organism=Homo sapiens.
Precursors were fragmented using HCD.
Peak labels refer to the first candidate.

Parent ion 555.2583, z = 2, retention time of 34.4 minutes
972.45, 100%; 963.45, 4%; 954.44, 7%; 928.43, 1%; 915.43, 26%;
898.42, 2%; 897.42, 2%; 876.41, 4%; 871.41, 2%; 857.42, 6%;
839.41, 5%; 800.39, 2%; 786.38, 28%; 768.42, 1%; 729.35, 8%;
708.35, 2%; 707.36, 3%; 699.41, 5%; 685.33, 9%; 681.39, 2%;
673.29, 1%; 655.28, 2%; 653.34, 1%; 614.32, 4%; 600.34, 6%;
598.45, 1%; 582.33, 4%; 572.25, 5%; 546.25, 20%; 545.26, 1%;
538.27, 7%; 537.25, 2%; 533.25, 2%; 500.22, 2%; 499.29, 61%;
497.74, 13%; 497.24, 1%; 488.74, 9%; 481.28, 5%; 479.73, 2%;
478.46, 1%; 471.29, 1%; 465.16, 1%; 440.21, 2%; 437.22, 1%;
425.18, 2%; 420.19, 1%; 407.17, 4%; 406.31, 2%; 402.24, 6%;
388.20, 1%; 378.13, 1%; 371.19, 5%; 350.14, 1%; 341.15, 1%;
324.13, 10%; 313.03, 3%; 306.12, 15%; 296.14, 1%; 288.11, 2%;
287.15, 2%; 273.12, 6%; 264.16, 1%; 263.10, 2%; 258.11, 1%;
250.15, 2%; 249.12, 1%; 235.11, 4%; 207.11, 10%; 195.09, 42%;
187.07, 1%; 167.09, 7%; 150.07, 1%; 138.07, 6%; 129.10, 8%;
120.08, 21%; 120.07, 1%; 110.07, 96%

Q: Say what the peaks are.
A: 437.22 (y3), 538.27 (y4), 685.33 (y5), 786.38 (y6), 915.43 (y7), 972.45 (y8), 195.09 (b2), 324.13 (b3), 425.18 (b4), 572.25 (b5), 673.29 (b6), 488.74 (b8^2), 273.12 (y2-NH3), 897.42 (y7-H2O), 954.44 (y8-H2O), 306.12 (b3-H2O), 407.17 (b4-H2O), 655.28 (b6-H2O), 479.73 (b8-H2O^2), 167.09 (a2), 296.14 (a3), 546.25 (prec-H2O^2), 187.07 (internal GE), 249.12 (internal TF), 110.07 (H immonium), 120.08 (F immonium)

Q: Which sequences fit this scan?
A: HGETFTFRD
Confidence: very strong
Lower-ranked matches: none close

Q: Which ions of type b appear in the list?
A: b2, b3, b4, b5, b6 and b8.

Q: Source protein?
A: Breast cancer anti-estrogen resistance protein 3 (BCAR3, O75815), residues 99 to 107.